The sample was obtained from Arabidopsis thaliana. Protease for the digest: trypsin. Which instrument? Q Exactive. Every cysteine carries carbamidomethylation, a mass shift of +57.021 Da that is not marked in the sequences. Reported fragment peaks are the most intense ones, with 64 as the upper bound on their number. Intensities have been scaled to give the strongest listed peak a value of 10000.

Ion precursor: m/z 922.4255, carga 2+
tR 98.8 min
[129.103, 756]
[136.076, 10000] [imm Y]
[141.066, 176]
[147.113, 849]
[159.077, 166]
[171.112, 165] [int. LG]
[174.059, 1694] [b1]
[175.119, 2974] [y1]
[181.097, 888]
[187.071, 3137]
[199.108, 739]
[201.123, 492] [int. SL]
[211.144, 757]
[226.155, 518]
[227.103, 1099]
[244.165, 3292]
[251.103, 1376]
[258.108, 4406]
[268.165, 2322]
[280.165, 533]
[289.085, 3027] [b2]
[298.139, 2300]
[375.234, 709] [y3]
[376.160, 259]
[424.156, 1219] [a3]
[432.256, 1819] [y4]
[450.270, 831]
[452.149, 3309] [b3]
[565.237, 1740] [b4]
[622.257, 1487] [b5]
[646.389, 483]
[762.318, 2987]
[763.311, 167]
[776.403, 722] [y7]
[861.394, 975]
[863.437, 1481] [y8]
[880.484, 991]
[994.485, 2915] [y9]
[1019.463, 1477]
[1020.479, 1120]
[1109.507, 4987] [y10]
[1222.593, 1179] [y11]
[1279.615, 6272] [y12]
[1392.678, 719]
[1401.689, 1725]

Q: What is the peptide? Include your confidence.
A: (+42.01)-MDYLGIDMSCAIGSLR - secure, 99%

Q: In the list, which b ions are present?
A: b1, b2, b3, b4 and b5.

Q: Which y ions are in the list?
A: y1, y3, y4, y7, y8, y9, y10, y11 and y12.